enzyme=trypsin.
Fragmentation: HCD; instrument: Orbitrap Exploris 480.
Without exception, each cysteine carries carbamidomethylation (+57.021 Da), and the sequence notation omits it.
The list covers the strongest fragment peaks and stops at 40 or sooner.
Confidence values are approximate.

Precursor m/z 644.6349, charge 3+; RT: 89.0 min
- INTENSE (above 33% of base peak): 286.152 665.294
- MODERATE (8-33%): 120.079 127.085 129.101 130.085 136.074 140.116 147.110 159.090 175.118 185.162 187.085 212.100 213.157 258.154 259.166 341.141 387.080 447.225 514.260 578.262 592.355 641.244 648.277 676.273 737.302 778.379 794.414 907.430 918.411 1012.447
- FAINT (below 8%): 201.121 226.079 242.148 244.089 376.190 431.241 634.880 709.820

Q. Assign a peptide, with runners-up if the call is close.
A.
* VWLDPNEGNEISMANSR - 99%

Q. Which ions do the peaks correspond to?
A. [(159.090, "imm. W"), (175.118, "y1"), (201.121, "int. IS"), (212.100, "int. PN"), (226.079, "int. NE-H2O"), (244.089, "int. NE"), (258.154, "a2"), (286.152, "b2"), (341.141, "int. PNE"), (376.190, "y3"), (447.225, "y4"), (514.260, "b4"), (578.262, "y5"), (641.244, "int. PNEGNE"), (648.277, "y6-NH3"), (665.294, "y6"), (709.820, "y13^2"), (778.379, "y7"), (907.430, "y8")]

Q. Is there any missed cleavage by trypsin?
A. Missed cleavages: none.

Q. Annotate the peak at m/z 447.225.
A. Ion: y4. m/z: 447.225. Corresponds to the last 4 residues (ANSR), charge 1+.